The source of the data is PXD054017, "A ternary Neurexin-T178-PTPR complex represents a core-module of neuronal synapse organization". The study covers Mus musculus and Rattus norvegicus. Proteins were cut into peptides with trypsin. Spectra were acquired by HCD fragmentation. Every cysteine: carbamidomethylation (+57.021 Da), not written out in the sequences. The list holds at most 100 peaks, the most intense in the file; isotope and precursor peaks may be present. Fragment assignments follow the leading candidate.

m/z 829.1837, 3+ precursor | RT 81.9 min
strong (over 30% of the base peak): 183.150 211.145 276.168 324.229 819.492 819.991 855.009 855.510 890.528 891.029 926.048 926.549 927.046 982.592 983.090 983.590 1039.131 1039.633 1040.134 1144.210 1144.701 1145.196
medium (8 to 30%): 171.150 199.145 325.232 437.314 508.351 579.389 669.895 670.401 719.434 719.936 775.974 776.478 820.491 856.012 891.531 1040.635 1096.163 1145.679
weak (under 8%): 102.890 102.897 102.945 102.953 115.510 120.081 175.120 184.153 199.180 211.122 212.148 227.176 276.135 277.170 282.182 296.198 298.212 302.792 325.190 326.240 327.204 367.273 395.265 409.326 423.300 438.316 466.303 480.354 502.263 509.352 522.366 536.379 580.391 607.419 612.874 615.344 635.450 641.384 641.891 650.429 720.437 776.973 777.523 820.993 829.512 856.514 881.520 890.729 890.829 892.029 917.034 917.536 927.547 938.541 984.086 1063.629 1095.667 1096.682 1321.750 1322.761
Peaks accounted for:
175.120 y1
276.168 y2
502.263 y4
615.344 y5
612.874 y11(2+)
641.384 y12(2+)
669.895 y13(2+)
719.434 y14(2+)
775.974 y15(2+)
819.492 y16(2+)
855.009 y17(2+)
890.528 y18(2+)
926.048 y19(2+)
982.592 y20(2+)
1039.131 y21(2+)
1095.667 y22(2+)
1144.210 y23(2+)
199.145 b2
296.198 b3
522.366 b5
635.450 b6
777.523 b8
938.541 y8-NH3
1321.750 y13-NH3
881.520 y18-H2O(2+)
917.034 y19-H2O(2+)
1096.682 b23-H2O(2+)
171.150 a2
183.150 internal PI-CO
199.180 internal IL-CO
211.145 internal PI
227.176 internal IL
298.212 internal LLA
324.229 internal PIL
327.204 internal LAAA
423.300 internal VPIL
437.314 internal PILL
508.351 internal PILLA
579.389 internal PILLAA
184.153 internal PI-CO 13C
212.148 internal PI 13C
277.170 y2 13C
325.232 internal PIL 13C
438.316 internal PILL 13C
509.352 internal PILLA 13C
580.391 internal PILLAA 13C
641.891 y12(2+) 13C
670.401 y13(2+) 13C
719.936 y14(2+) 13C
720.437 y14(2+) 13C2
776.478 y15(2+) 13C
776.973 y15(2+) 13C2
819.991 y16(2+) 13C
820.491 y16(2+) 13C2
820.993 y16(2+) 13C3
855.510 y17(2+) 13C
856.012 y17(2+) 13C2
856.514 y17(2+) 13C3
891.029 y18(2+) 13C
891.531 y18(2+) 13C2
892.029 y18(2+) 13C3
917.536 y19-H2O(2+) 13C
926.549 y19(2+) 13C
927.046 y19(2+) 13C2
927.547 y19(2+) 13C3
983.090 y20(2+) 13C
983.590 y20(2+) 13C2
984.086 y20(2+) 13C3
1039.633 y21(2+) 13C
1040.134 y21(2+) 13C2
1040.635 y21(2+) 13C3
1096.163 y22(2+) 13C
1144.701 y23(2+) 13C
1145.196 y23(2+) 13C2
1322.761 y13-NH3 13C
Top candidate: VVPILLAAASLVGGGLVALRLPETR
Est. probability: 99%
Modifications: none; Mass error: +5.5 ppm; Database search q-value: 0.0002; Protein match: Synaptic vesicle glycoprotein 2B (Sv2b, Q63564); Observed mass: 2484.529 Da